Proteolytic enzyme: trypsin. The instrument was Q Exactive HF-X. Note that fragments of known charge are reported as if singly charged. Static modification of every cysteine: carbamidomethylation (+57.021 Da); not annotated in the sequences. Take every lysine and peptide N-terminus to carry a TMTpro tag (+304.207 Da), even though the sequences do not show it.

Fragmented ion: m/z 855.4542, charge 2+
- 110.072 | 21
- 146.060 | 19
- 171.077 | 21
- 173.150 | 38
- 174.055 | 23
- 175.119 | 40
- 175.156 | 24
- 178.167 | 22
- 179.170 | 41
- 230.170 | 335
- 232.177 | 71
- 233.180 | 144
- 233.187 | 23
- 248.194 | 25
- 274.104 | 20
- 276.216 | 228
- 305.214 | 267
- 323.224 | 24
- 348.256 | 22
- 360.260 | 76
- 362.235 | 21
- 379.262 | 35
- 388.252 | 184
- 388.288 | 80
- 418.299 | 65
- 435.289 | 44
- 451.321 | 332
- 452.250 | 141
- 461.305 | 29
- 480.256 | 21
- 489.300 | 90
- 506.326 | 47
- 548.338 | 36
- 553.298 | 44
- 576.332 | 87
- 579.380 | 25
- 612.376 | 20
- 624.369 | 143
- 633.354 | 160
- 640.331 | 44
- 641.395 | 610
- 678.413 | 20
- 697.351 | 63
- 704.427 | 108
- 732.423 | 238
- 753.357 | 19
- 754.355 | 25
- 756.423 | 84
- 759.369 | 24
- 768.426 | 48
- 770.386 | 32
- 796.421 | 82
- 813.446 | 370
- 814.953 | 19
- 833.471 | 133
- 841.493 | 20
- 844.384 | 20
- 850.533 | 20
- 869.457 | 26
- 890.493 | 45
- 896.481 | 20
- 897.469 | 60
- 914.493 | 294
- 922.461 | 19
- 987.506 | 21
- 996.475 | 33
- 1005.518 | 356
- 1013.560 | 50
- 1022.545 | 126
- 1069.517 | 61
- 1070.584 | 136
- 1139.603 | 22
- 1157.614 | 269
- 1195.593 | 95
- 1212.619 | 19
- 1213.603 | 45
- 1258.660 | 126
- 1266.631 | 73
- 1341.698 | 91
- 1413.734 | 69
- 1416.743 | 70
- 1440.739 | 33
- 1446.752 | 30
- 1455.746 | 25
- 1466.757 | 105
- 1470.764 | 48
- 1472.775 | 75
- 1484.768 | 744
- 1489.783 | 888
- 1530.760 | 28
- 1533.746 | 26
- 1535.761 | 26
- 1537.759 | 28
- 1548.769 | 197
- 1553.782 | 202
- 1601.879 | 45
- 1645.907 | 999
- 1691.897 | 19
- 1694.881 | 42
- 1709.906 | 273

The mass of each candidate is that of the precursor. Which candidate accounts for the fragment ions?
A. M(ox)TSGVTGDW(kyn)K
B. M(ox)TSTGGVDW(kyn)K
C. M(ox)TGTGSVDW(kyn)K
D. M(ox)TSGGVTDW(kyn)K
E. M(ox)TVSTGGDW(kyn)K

Which one? A, M(ox)TSGVTGDW(kyn)K. Matched b and y ions: 16 for A, 10 for B, 8 for C, 12 for D and 10 for E.

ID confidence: probable
Fragment matches: 274.104 is internal TGD, 305.214 is tag ion, 451.321 is y1, 452.250 is b1, 489.300 is b2-CH4SO, 553.298 is b2, 576.332 is b3-CH4SO, 624.369 is y2-NH3, 633.354 is b4-CH4SO, 640.331 is b3, 641.395 is y2, 697.351 is b4, 732.423 is b5-CH4SO, 756.423 is y3, 768.426 is a5, 796.421 is b5, 813.446 is y4, 833.471 is b6-CH4SO, 890.493 is b7-CH4SO, 896.481 is y5-H2O, 897.469 is b6, 914.493 is y5, 1005.518 is b8-CH4SO, 1013.560 is y6, 1069.517 is b8, 1070.584 is y7, 1139.603 is y8-H2O, 1157.614 is y8, 1195.593 is b9-CH4SO, 1258.660 is y9, 1709.906 is parent